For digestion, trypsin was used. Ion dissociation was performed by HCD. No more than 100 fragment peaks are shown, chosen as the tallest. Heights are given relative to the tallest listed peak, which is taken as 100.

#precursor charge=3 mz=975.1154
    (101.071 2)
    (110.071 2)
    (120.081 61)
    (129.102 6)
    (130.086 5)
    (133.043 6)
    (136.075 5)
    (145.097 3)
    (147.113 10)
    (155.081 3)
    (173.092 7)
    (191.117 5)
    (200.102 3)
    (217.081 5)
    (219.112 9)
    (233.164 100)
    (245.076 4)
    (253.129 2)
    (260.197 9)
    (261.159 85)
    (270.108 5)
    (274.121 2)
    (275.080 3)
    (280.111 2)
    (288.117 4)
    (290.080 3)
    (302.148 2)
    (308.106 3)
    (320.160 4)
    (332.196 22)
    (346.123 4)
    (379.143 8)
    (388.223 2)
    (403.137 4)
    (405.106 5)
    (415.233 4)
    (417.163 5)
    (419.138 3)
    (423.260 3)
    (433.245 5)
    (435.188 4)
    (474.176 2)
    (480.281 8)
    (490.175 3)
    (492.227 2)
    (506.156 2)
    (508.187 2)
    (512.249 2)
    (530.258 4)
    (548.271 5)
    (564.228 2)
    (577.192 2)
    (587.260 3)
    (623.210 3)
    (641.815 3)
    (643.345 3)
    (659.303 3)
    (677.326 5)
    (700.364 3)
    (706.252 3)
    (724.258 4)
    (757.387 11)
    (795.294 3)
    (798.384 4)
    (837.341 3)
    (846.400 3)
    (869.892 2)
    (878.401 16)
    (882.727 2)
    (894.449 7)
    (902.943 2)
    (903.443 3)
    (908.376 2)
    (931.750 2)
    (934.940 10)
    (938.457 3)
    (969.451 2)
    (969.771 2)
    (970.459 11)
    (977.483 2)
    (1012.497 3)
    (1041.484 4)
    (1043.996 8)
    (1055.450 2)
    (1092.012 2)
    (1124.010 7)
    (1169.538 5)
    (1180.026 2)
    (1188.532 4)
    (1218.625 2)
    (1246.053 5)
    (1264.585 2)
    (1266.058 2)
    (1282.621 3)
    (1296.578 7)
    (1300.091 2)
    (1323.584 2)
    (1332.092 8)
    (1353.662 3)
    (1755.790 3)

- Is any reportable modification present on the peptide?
  Yes, this peptide carries carbamidomethylation on C7, carbamidomethylation on C11 and oxidation on M17.

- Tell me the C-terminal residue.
  Lysine, symbol K.

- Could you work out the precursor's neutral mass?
  It is 2922.324 Da, since (m/z − 1.00728) × 3 gives that value.

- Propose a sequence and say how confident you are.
  LFATDEC[Carbamidomethyl]FAIC[Carbamidomethyl]NQALQM[Oxidation]HGGYGYLK 0.99

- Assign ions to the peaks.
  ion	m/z
y1 +K	147.113
y2 +L	260.197
y3 +Y	423.260
y4 +G	480.281
y5 +Y	643.345
y6 +G	700.364
y7 +G	757.387
y8 +H	894.449
y9 +M[Oxidation]	1041.484
y10 +Q	1169.538
y11 +L	1282.621
y11²⁺	641.815
y12 +A	1353.662
y14²⁺ +NQ	798.384
y15 +C[Carbamidomethyl]	1755.790
y15²⁺	878.401
y16²⁺ +I	934.940
y17²⁺ +A	970.459
y18²⁺ +F	1043.996
y19²⁺ +C[Carbamidomethyl]	1124.010
y20²⁺ +E	1188.532
y21²⁺ +D	1246.053
y22²⁺ +T	1296.578
y23²⁺ +A	1332.092
b2 +LF	261.159
b3 +A	332.196
b4 +T	433.245
b5 +D	548.271
b7 +EC[Carbamidomethyl]	837.341
b9 +FA	1055.450
y1-H2O	129.102
y1-NH3	130.086
y9-CH4SO	977.483
y11-CH4SO	1218.625
y15-CH4SO²⁺	846.400
y15-NH3²⁺	869.892
y16-CH4SO²⁺	902.943
y17-CH4SO²⁺	938.457
y19-CH4SO²⁺	1092.012
y20-NH3²⁺	1180.026
y23-CH4SO²⁺	1300.091
b4-H2O	415.233
b5-H2O	530.258
b6-H2O	659.303
a2	233.164
internal AT-CO	145.097
internal AT-H2O	155.081
internal AT	173.092
internal FA-CO	191.117
internal QA	200.102
internal TD	217.081
internal FA	219.112
internal DE	245.076
internal ATD-H2O	270.108
internal IC[Carbamidomethyl]	274.121
internal C[Carbamidomethyl]N	275.080
internal C[Carbamidomethyl]F-CO	280.111
internal ATD	288.117
internal EC[Carbamidomethyl]	290.080
internal FAT-H2O	302.148
internal C[Carbamidomethyl]F	308.106
internal FAT	320.160
internal TDE	346.123
internal C[Carbamidomethyl]FA	379.143
internal C[Carbamidomethyl]NQ	403.137
internal DEC[Carbamidomethyl]	405.106
internal ATDE	417.163
internal FATD	435.188
internal C[Carbamidomethyl]NQA	474.176
internal C[Carbamidomethyl]FAI	492.227
internal TDEC[Carbamidomethyl]	506.156
internal EC[Carbamidomethyl]FA	508.187
immonium Q	101.071
immonium H	110.071
immonium F	120.081
immonium C(cam)	133.043
immonium Y	136.075
y16-CH4SO²⁺+i	903.443

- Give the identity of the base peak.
  The peak at m/z 233.164 is a2: the first 2 residues (LF), charge 1+, minus CO.

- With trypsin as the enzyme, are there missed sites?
  None were missed.

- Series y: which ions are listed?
  y1, y2, y3, y4, y5, y6, y7, y8, y9, y10, y11, y12, y14, y15, y16, y17, y18, y19, y20, y21, y22 and y23.

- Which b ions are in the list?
  b2, b3, b4, b5, b7 and b9.